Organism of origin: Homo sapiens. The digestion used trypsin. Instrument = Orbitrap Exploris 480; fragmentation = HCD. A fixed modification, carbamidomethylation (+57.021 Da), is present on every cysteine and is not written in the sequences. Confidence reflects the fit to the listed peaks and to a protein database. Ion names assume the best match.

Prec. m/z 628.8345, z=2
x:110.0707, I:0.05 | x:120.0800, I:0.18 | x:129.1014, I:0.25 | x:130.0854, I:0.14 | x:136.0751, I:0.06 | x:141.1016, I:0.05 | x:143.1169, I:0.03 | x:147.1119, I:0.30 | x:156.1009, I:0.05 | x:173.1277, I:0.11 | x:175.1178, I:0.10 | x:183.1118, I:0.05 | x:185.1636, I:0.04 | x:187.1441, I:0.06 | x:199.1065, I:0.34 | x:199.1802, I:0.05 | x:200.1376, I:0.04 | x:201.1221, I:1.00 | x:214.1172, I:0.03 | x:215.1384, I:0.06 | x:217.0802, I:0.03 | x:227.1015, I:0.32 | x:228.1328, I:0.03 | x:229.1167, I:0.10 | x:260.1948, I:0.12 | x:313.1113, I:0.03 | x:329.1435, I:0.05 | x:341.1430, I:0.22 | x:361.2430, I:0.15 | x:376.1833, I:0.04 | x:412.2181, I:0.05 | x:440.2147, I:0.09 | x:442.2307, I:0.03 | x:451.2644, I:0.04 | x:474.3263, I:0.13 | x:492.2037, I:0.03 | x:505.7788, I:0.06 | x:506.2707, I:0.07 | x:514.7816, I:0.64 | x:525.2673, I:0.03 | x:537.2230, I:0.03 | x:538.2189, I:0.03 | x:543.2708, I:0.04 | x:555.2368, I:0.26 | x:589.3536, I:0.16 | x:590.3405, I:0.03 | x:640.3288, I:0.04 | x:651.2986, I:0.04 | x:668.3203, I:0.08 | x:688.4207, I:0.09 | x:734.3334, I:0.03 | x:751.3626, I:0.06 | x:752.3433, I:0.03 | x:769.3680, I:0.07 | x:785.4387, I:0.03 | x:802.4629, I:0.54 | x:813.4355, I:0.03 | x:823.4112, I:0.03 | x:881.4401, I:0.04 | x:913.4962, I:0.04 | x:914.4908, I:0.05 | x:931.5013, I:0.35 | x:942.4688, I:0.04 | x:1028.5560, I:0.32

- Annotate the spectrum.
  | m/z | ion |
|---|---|
| 129.10 | y(1)-H2O+ |
| 130.09 | y(1)-NH3+ |
| 147.11 | y(1)+ |
| 187.14 | IT-CO internal |
| 199.11 | PE-CO internal |
| 201.12 | a(2)+ |
| 214.12 | NV internal |
| 215.14 | IT internal |
| 227.10 | PE internal |
| 229.12 | b(2)+ |
| 260.19 | y(2)+ |
| 329.14 | NVD internal |
| 341.14 | PEN internal |
| 361.24 | y(3)+ |
| 440.21 | PENV internal |
| 474.33 | y(4)+ |
| 505.78 | y(9)-H2O++ |
| 506.27 | y(9)-NH3++ |
| 514.78 | y(9)++ |
| 555.24 | PENVD internal |
| 589.35 | y(5)+ |
| 640.33 | a(6)+ |
| 651.30 | b(6)-NH3+ |
| 668.32 | b(6)+ |
| 688.42 | y(6)+ |
| 785.44 | y(7)-NH3+ |
| 802.46 | y(7)+ |
| 913.50 | y(8)-H2O+ |
| 931.50 | y(8)+ |
| 1028.56 | y(9)+ |

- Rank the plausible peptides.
  DIPENVDITLK, very strong, 99%

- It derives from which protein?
  Large ribosomal subunit protein uL6 (RPL9, P32969), residues 11 to 21.

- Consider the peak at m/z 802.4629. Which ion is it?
  The peak at m/z 802.4629 is y(7)+: the last 7 residues (NVDITLK), charge 1+.

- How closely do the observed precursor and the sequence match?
  That is an error of -9.2 ppm, since the calculated m/z is 628.8403.

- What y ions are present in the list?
  y1, y2, y3, y4, y5, y6, y7, y8 and y9.